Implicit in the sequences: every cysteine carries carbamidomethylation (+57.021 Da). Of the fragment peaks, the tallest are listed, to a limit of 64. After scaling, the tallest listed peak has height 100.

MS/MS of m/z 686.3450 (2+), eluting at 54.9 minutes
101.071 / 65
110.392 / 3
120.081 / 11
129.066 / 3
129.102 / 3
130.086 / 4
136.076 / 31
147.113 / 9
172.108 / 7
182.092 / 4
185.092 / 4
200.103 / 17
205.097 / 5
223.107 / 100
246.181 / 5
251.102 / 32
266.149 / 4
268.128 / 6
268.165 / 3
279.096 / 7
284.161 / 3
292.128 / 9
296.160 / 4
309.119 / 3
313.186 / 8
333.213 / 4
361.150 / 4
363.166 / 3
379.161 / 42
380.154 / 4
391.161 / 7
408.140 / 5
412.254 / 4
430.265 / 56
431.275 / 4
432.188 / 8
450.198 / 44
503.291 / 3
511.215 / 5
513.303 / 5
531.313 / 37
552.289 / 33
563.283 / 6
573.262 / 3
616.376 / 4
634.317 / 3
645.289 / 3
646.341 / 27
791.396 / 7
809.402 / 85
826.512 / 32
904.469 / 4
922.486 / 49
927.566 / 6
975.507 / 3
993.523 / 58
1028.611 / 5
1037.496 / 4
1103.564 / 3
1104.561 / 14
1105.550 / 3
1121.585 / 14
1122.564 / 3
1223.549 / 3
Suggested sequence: SYQAIYDTPSVK
Match confidence: firm
Mods: none | Mass error: +2.7 ppm | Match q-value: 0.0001 | Measured neutral mass: 1370.675 Da | Stretches of unproven order: S1-Y2
Assigned peaks: 223.11: a2, 809.40: y7, 101.07: Q immonium, 993.52: y9, 430.27: y4, 922.49: y8, 450.20: b4, 379.16: b3, 531.31: y5, 552.29: y10-H2O^2, 251.10: b2, 136.08: Y immonium, 646.34: y6, 200.10: int. QA, 1104.56: y10-NH3, 1121.59: y10, 147.11: y1, 292.13: int. YQ, 432.19: b4-H2O, 313.19: int. QAI, 172.11: int. QA-CO, 791.40: y7-H2O, 279.10: int. YD, 563.28: b5, 246.18: y2, 513.30: y5-H2O, 130.09: y1-NH3, 361.15: b3-H2O, 266.15: int. PSV-H2O, 185.09: int. PS, 412.25: y4-H2O, 333.21: y3, 904.47: y8-H2O, 129.10: y1-H2O, 975.51: y9-H2O, 363.17: int. YQA, 284.16: int. PSV, 1103.56: y10-H2O, 634.32: y11-NH3^2
Another precursor seems to contribute: ESQTTPILTQVR/2 at m/z 686.88, with 503.29: y4, 616.38: y5, 826.51: y7, 927.57: y8, 1028.61: y9

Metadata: The material is from Marchantia polymorpha. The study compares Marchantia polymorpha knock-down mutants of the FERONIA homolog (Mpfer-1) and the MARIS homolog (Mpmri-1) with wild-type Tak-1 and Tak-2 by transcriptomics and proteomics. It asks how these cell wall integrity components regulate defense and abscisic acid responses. The sample: run type: fraction series; material: thallus with rhizoids; pooled conditions: Tak-1, Tak-2, Mpfer-1, Mpmri-1; extract: strong cation exchange fractionation; fraction: SCX fraction 5. Protease used: trypsin. Spectra were acquired by HCD fragmentation; the instrument was Q Exactive Plus.